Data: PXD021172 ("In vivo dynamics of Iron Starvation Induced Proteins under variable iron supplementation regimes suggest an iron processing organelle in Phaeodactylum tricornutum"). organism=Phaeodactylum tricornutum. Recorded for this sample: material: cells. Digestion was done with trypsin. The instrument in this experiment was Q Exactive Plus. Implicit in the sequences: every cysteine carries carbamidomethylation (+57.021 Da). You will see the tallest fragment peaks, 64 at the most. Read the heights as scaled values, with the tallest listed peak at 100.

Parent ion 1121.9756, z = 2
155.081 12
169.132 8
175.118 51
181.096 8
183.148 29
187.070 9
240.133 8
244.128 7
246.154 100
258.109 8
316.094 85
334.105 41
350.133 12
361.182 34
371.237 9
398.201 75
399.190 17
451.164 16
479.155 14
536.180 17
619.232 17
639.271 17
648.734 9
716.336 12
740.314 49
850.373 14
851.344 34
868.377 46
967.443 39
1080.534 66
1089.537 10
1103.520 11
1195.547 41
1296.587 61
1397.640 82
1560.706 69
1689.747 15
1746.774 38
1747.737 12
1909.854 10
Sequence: EGM[Oxidation]YGEYTTDLVQTYDDAR
Assignment confidence: almost certain
Modified residues: oxidation on M3 | Formula: C95H139N23O38S | Calculated mass: 2241.9372 Da | Mass error: -0.3 ppm | Bond coverage: 16 of 18 | Organism: Phaeodactylum tricornutum
Peak labels: y(1)+ at 175.118; y(2)+ at 246.154; y(3)+ at 361.182; y(5)+ at 639.271; y(6)+ at 740.314; y(7)+ at 868.377; y(8)+ at 967.443; y(9)+ at 1080.534; y(10)+ at 1195.547; y(11)+ at 1296.587; y(12)+ at 1397.640; y(13)+ at 1560.706; y(14)+ at 1689.747; y(15)+ at 1746.774; y(16)+ at 1909.854; b(2)+ at 187.070; b(3)+ at 334.105; y(7)-H2O+ at 850.373; y(7)-NH3+ at 851.344; b(3)-H2O+ at 316.094; b(4)-H2O+ at 479.155; b(5)-H2O+ at 536.180; b(6)-CH4SO+ at 619.232; internal YGE at 350.133